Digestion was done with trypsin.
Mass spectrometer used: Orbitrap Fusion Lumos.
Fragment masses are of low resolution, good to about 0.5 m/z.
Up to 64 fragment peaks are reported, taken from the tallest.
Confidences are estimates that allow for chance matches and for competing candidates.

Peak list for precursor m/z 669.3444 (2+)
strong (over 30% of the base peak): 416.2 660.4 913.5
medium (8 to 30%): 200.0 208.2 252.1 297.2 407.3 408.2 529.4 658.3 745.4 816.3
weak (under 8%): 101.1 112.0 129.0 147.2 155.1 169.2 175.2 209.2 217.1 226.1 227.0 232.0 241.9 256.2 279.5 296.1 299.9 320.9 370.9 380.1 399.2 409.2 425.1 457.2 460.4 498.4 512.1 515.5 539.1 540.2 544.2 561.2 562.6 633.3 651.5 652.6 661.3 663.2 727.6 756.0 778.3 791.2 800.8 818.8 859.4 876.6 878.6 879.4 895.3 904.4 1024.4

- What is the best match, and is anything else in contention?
  QPAQPASELPSGR - 99%

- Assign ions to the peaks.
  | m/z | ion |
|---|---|
| 175.2 | y_1 |
| 416.2 | y_4 |
| 529.4 | y_5 |
| 658.3 | y_6 |
| 745.4 | y_7 |
| 816.3 | y_8 |
| 913.5 | y_9 |
| 226.1 | b_2 |
| 297.2 | b_3 |
| 399.2 | y_4-NH3 |
| 208.2 | b_2-H2O |
| 407.3 | b_4-H2O |
| 904.4 | b_9-H2O |
| 101.1 | a_1 |
| 660.4 | precursor-H2O(2+) |

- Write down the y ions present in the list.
  y1, y4, y5, y6, y7, y8 and y9.